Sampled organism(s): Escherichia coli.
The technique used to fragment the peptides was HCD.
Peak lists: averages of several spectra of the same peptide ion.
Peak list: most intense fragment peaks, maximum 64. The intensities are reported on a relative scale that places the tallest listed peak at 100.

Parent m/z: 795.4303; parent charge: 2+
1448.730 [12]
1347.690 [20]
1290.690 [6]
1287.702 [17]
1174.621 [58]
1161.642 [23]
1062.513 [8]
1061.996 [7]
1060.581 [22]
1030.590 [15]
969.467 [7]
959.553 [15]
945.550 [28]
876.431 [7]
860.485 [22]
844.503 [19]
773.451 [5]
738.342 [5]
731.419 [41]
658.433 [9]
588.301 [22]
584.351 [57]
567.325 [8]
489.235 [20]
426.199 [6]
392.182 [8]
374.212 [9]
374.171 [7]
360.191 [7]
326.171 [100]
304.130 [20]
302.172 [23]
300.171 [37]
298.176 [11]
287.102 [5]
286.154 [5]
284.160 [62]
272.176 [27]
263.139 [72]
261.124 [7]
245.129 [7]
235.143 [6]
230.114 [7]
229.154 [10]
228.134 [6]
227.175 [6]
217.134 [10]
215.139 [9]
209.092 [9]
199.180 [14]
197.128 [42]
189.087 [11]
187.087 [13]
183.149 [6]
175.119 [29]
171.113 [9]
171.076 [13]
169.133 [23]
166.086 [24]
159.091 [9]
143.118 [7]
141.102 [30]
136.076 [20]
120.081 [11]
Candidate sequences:
- STLIN[+0.9840]DTLFPIAQR: 0.99
Monoisotopic mass: 1588.8461 Da | Explained intensity: 30% | Bonds covered: 10 of 13 | Source protein: UvrABC system protein A (uvrA, P0A698) | Residues: 647-660 | Order not shown by the fragments: S1-T2, P10-I11, A12-Q13
Peak identities:
1448.730 [12] = ?
1347.690 [20] = ?
1290.690 [6] = ?
1287.702 [17] = ?
1174.621 [58] = ?
1161.642 [23] = ?
1062.513 [8] = ?
1061.996 [7] = ?
1060.581 [22] = y9
1030.590 [15] = ?
969.467 [7] = ?
959.553 [15] = ?
945.550 [28] = y8
876.431 [7] = ?
860.485 [22] = ?
844.503 [19] = y7
773.451 [5] = ?
738.342 [5] = ?
731.419 [41] = y6
658.433 [9] = ?
588.301 [22] = y10++
584.351 [57] = y5
567.325 [8] = y5-NH3
489.235 [20] = ?
426.199 [6] = ?
392.182 [8] = ?
374.212 [9] = y3
374.171 [7] = ?
360.191 [7] = ?
326.171 [100] = ?
304.130 [20] = ?
302.172 [23] = b3
300.171 [37] = ?
298.176 [11] = ?
287.102 [5] = ?
286.154 [5] = y2-NH3
284.160 [62] = b3-H2O
272.176 [27] = ?
263.139 [72] = ?
261.124 [7] = ?
245.129 [7] = ?
235.143 [6] = ?
230.114 [7] = ?
229.154 [10] = ?
228.134 [6] = ?
227.175 [6] = ?
217.134 [10] = ?
215.139 [9] = ?
209.092 [9] = ?
199.180 [14] = ?
197.128 [42] = ?
189.087 [11] = b2
187.087 [13] = ?
183.149 [6] = ?
175.119 [29] = y1
171.113 [9] = ?
171.076 [13] = b2-H2O
169.133 [23] = ?
166.086 [24] = ?
159.091 [9] = ?
143.118 [7] = ?
141.102 [30] = ?
136.076 [20] = ?
120.081 [11] = Imm-F